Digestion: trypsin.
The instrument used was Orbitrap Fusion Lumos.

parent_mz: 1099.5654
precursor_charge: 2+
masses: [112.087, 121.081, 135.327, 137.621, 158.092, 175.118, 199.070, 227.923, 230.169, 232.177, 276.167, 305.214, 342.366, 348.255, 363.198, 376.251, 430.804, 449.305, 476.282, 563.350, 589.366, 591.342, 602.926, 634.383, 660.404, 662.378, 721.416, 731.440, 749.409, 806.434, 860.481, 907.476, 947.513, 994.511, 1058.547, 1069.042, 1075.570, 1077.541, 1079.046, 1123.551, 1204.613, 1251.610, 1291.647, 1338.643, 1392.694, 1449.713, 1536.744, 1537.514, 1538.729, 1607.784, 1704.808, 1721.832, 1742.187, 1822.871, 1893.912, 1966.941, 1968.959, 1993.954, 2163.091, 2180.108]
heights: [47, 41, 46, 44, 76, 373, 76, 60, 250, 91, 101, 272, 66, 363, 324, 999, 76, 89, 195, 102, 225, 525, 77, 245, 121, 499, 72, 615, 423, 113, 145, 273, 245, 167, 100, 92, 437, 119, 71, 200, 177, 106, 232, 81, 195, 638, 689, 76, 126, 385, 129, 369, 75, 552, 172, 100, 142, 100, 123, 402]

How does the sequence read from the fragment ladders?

Precursor m/z 1099.5654 at 2+ works out to 2197.116 Da neutral mass.

The y series is read from the C-terminus and starts from water plus a proton (19.018):
y1 175.118: +156.100 = R
y2 276.167: +101.049 = T
y3 363.198: +87.031 = S
y4 476.282: +113.084 = L/I
y5 589.366: +113.084 = L/I
y6 660.404: +71.038 = A
y7 731.440: +71.036 = A
y8 860.481: +129.041 = E
y9 947.513: +87.032 = S
y10 1075.570: +128.057 = Q
y11 1204.613: +129.043 = E
y12 1291.647: +87.034 = S
y13 1392.694: +101.047 = T
y14 1449.713: +57.019 = G
y15 1536.744: +87.031 = S
y16 1607.784: +71.040 = A
y17 1721.832: +114.048 = N
y18 1822.871: +101.039 = T
Taking the last y ion from MH+ leaves 375.25 = A with the terminal +304.21

b series from the N-terminal end, starting value H+ (1.007):
b1 376.251: +375.244 = A with the terminal +304.21
b3 591.342: +215.091 = tentatively N + T, or Q + S, order unknown
b4 662.378: +71.036 = A
b5 749.409: +87.031 = S
b6 806.434: +57.025 = G
b7 907.476: +101.042 = T
b8 994.511: +87.035 = S
b9 1123.551: +129.040 = E
b10 1251.610: +128.059 = Q
b11 1338.643: +87.033 = S
b13 1538.729: +200.086 = tentatively A + E, order unknown

Peptide: (+304.21)-ATNASGTSEQSEAALISTR | calculated mass: 2197.115 Da. The masses do not tell L from I, so that choice is not read from the ladders.

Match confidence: 99%
Labelled peaks: 175.118 [y1 +R], 276.167 [y2 +T], 363.198 [y3 +S], 476.282 [y4 +I], 589.366 [y5 +L], 660.404 [y6 +A], 731.440 [y7 +A], 860.481 [y8 +E], 947.513 [y9 +S], 1075.570 [y10 +Q], 1204.613 [y11 +E], 1291.647 [y12 +S], 1392.694 [y13 +T], 1449.713 [y14 +G], 1536.744 [y15 +S], 1607.784 [y16 +A], 1721.832 [y17 +N], 1822.871 [y18 +T], 376.251 [b1 +(+304.21)-A], 591.342 [b3 +TN], 662.378 [b4 +A], 749.409 [b5 +S], 806.434 [b6 +G], 907.476 [b7 +T], 994.511 [b8 +S], 1123.551 [b9 +E], 1251.610 [b10 +Q], 1338.643 [b11 +S], 1538.729 [b13 +EA], 158.092 [y1-NH3], 1058.547 [y10-NH3], 348.255 [a1], 449.305 [a2], 563.350 [a3], 634.383 [a4], 721.416 [a5], 112.087 [immonium R-NH3], 305.214 [intact tag]